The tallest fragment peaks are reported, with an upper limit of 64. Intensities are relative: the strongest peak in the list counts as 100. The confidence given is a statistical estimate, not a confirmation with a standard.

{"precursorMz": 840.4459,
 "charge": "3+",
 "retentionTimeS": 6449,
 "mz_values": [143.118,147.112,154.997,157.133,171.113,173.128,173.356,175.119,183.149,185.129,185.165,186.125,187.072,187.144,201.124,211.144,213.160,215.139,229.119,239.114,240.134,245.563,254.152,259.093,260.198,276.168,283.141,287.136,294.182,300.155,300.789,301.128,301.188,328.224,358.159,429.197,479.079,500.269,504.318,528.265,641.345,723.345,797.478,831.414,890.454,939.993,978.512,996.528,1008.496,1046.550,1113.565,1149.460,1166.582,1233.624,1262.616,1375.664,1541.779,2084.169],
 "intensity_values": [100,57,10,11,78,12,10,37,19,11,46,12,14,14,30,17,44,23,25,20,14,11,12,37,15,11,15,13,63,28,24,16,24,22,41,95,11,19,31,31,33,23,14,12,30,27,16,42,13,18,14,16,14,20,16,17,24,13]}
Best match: AVQ[Deamidated]EVLVTHGEDTADRPPVPIFK (0.99)
Error: +3.6 ppm | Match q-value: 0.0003 | Measured neutral mass: 2518.316 Da | Residues the ladder does not order: A1-V2, T8-H9, G10-R16, P17-V19, P20-I21
Assignments:
ion	m/z
a2	143.12
y1	147.11
b2	171.11
internal-VT-28	173.13
internal-PI-28	183.15
internal-VL-28	185.17
internal-GE	187.07
internal-VT	201.12
internal-PI	211.14
internal-VL	213.16
internal-VQ[Deamidated]	229.12
internal-TH	239.11
internal-Q[Deamidated]E	259.09
y2-18	276.17
y2	294.18
b3	300.16
internal-VQ[Deamidated]E	358.16
b4	429.20
a5	500.27
y4	504.32
b5	528.27
b6	641.35
y7	797.48
y15-17^2+	831.41
y16^2+	890.45
y17^2+	939.99
b9	978.51
y18^2+	996.53
b19^2+	1008.50
b21^2+	1113.57
y21-17^2+	1166.58
y14	1541.78

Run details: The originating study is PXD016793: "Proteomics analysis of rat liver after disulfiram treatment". This one is from Rattus norvegicus. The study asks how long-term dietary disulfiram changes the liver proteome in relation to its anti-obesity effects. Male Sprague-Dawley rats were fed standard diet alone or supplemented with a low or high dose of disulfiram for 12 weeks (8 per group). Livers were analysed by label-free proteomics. Recorded for this sample: strain: Sprague-Dawley; material: liver; treatment: disulfiram; dose: 100 mg/kg body weight; medium: standard diet; time: 12 weeks. Enzyme used for proteolysis: trypsin. Spectra from Q Exactive, fragmentation method HCD.